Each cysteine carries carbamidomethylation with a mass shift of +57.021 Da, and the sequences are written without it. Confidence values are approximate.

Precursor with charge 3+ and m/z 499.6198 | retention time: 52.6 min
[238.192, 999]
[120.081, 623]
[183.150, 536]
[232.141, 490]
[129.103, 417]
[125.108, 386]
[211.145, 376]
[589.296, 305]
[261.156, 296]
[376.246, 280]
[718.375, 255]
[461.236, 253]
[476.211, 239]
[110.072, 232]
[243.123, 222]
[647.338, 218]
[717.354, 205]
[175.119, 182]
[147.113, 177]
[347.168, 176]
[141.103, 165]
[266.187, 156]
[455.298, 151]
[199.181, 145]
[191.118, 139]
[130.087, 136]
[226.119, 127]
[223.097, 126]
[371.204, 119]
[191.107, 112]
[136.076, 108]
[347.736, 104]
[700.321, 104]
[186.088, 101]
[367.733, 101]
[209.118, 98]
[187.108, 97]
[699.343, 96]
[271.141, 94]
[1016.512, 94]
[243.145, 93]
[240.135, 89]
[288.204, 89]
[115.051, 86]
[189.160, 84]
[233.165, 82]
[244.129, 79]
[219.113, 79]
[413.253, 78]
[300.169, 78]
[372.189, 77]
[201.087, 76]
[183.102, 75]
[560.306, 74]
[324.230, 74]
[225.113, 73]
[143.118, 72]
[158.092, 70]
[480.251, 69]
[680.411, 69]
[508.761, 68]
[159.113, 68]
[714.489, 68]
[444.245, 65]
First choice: PIINK[+114.0429]VASVAENK
Posterior probability: 0.99
Formula: C65H113N19O21
Share of listed intensity explained: 29%
Cleavages seen: 9 of 12
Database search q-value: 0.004
Taxon: Homo sapiens
Neutral mass: 1495.838 Da
Order not shown by the fragments: P1-I2, N4-K5, A10-E11
Fragment matches:
129.103 → y(1)-H2O
130.087 → y(1)-NH3
147.113 → y(1)
183.150 → a(2)
211.145 → b(2)
243.145 → y(2)-H2O
244.129 → y(2)-NH3
261.156 → y(2)
324.230 → b(3)
372.189 → y(3)-H2O
413.253 → internal-K[+114.0429]VA
461.236 → y(4)
560.306 → y(5)
647.338 → y(6)
680.411 → b(5)
718.375 → y(7)

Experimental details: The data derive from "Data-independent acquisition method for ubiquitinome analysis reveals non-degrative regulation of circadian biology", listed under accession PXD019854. Source species: Homo sapiens. The sample: strain: U2OS; material: cells; treatment: MG132 (proteasome inhibitor); dose: 10 µM; time: 4 h; medium: DMEM with 10% fetal bovine serum; extract: diGly (K-ε-GG) antibody enrichment; fraction: pool P2. Digestion: trypsin. MS2 spectra: HCD, acquired on Q Exactive.